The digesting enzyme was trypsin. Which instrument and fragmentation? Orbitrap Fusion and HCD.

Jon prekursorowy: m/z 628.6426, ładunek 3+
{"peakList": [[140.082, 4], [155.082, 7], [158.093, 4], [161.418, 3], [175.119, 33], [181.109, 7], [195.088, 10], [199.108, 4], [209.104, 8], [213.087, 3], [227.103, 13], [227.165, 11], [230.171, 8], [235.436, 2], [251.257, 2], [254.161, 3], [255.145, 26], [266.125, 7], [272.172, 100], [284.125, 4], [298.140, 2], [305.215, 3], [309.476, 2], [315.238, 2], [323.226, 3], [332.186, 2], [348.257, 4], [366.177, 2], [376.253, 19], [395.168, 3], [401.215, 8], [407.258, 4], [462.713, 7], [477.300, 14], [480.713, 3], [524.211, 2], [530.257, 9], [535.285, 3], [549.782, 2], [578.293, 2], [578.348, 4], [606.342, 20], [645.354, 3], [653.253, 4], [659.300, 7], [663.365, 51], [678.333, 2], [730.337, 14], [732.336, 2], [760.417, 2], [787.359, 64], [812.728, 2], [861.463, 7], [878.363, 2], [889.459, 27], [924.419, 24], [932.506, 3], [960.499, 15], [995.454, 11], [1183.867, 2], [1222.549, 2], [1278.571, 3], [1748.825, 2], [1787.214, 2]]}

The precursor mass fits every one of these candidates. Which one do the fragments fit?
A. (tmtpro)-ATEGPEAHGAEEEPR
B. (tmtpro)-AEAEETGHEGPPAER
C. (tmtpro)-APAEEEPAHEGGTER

Choose A, (tmtpro)-ATEGPEAHGAEEEPR.

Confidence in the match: 99%
Fragment ions:
internal-GP 155.082
y(1)-17 158.093
y(1) 175.119
internal-AH-28 181.109
internal-HG 195.088
internal-PE-28 199.108
internal-AH 209.104
internal-PE 227.103
y(2)-18 254.161
y(2)-17 255.145
internal-AHG 266.125
y(2) 272.172
internal-EGP 284.125
internal-PEA 298.140
whole tag 305.215
a(1) 348.257
b(1) 376.253
internal-EAHG 395.168
y(3) 401.215
y(8)^2 462.713
b(2) 477.300
y(4) 530.257
a(3) 578.348
b(3) 606.342
b(4)-18 645.354
y(5) 659.300
b(4) 663.365
y(6) 730.337
b(5) 760.417
y(7) 787.359
a(6) 861.463
b(6) 889.459
y(8) 924.419
a(7) 932.506
b(7) 960.499
y(9) 995.454
y(12) 1278.571